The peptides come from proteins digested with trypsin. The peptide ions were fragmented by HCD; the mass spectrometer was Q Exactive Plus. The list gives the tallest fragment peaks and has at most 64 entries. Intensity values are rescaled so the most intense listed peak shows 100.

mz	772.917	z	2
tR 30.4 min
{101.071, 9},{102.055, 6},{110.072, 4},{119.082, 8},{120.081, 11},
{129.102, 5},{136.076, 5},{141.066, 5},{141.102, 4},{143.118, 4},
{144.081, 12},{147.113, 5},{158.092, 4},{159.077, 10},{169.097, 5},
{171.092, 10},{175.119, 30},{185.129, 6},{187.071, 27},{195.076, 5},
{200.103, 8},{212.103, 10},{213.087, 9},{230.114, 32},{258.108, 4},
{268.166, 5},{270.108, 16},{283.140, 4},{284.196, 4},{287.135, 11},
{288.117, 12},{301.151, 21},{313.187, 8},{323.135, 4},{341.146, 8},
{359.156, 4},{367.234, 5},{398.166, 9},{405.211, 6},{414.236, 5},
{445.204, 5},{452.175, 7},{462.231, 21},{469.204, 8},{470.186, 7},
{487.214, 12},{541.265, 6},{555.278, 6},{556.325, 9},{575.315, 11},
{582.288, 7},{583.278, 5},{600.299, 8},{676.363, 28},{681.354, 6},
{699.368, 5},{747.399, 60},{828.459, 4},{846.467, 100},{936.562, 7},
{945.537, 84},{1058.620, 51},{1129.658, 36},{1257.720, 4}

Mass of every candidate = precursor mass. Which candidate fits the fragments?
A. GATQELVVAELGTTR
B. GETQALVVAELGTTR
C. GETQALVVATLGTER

C.

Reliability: confident, 99%
Peak annotations: y8+ 846.467 | y9+ 945.537 | y7+ 747.399 | y10+ 1058.620 | y11+ 1129.658 | int(TQ) 230.114 | y1+ 175.119 | y6+ 676.363 | b2+ 187.071 | int(TQA) 301.151 | y4+ 462.231 | b3-H2O+ 270.108 | b3+ 288.117 | b5+ 487.214 | y5+ 575.315 | y2-NH3+ 287.135 | int(TQ-H2O) 212.103 | a2+ 159.077 | imm Q 101.071 | b4-H2O+ 398.166 | y11-H2O++ 556.325 | b6+ 600.299 | int(ETQ-H2O) 341.146 | int(QAL) 313.187 | b5-H2O+ 469.204 | int(QA) 200.103 | b6-H2O+ 582.288 | b5-NH3+ 470.186 | y3+ 405.211 | b7-H2O+ 681.354 | int(AL) 185.129 | imm E 102.055 | b6-NH3+ 583.278 | y4-NH3+ 445.204 | b7+ 699.368 | int(TQAL) 414.236 | y8-H2O+ 828.459 | int(TQA-H2O) 283.140 | int(ALV) 284.196 | y12+ 1257.720 | int(ETQ) 359.156 | y1-NH3+ 158.092